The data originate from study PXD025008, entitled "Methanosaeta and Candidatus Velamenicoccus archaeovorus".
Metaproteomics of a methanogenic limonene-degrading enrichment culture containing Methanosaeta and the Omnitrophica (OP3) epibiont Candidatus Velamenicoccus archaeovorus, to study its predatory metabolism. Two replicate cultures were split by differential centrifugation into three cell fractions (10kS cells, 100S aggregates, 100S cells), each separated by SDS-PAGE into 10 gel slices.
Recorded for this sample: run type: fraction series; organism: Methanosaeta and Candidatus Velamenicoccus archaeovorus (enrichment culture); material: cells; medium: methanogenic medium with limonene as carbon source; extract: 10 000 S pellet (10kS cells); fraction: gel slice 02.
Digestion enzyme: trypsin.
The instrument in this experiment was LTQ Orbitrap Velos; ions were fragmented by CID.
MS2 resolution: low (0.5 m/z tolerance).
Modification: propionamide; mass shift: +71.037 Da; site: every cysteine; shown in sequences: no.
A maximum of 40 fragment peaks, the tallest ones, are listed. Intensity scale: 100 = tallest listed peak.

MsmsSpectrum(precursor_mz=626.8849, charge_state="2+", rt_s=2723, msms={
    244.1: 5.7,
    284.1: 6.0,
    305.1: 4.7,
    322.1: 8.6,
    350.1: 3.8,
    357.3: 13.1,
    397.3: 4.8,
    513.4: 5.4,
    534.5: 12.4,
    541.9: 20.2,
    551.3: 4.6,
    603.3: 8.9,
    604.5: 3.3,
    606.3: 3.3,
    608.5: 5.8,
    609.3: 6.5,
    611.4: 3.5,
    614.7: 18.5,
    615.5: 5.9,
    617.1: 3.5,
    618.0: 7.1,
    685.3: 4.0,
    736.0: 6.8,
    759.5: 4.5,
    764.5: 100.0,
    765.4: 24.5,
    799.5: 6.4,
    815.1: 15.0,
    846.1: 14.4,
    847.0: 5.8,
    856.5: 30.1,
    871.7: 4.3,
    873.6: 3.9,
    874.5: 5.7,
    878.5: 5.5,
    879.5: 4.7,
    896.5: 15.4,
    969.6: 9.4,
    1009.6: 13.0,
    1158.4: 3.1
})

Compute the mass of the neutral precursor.
1251.755 Da; that is (m/z − 1.00728) times 2.

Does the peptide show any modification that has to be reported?
No reportable modification.

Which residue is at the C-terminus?
Lysine, written K.

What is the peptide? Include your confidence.
  AVLIGNATGVLPK, firm, 99%

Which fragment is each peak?
- y2, 244.1
- y3, 357.3
- y5, 513.4
- y7, 685.3
- y8, 799.5
- y9, 856.5
- y10, 969.6
- y11^2, 541.9
- b3, 284.1
- b4, 397.3
- b10, 896.5
- b11, 1009.6
- b6-NH3, 551.3
- b10-H2O, 878.5
- a7, 611.4
- prec-H2O^2, 618.0

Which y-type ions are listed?
y2, y3, y5, y7, y8, y9, y10 and y11.

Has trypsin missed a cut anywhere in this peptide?
Missed cleavages: none.

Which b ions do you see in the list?
b3, b4, b10 and b11.

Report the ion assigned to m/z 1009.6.
m/z 1009.6 corresponds to b11, i.e. the first 11 residues (AVLIGNATGVL), charge 1+.